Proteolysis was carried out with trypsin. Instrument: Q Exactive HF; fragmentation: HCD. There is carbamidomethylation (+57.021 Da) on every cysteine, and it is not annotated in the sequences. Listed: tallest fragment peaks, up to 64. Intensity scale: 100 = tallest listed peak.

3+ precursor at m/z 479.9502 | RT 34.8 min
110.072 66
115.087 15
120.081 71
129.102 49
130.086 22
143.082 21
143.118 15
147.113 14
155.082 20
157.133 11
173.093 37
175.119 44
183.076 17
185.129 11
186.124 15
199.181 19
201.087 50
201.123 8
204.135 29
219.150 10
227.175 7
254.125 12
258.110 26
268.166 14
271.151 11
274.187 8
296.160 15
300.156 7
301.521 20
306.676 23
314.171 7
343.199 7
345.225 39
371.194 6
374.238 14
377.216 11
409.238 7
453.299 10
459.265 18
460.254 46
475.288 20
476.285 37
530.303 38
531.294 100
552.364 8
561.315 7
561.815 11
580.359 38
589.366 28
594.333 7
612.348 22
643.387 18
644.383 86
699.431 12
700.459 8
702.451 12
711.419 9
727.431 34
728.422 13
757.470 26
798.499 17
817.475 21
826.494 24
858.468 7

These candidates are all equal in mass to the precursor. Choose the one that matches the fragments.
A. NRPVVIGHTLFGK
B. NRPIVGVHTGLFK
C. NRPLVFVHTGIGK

C, i.e. NRPLVFVHTGIGK.

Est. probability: 99%
Labelled peaks: y1 (147.113), y2 (204.135), y4 (374.238), y5 (475.288), y6 (612.348), y6^2 (306.676), y7 (711.419), b2 (271.151), b5 (580.359), b6 (727.431), b7 (826.494), b10^2 (561.315), y1-H2O (129.102), y1-NH3 (130.086), y2-H2O (186.124), y6-H2O (594.333), b2-NH3 (254.125), a5 (552.364), a6 (699.431), a7 (798.499), immonium H (110.072), immonium F (120.081)
Another precursor seems to contribute: AADLLVTTR, charge 2, m/z 480.28; its peaks: b2 (143.082), y1 (175.119), b3 (258.110), b4 (371.194), y3 (377.216), y4 (476.285), y5 (589.366), y6 (702.451), y7 (817.475)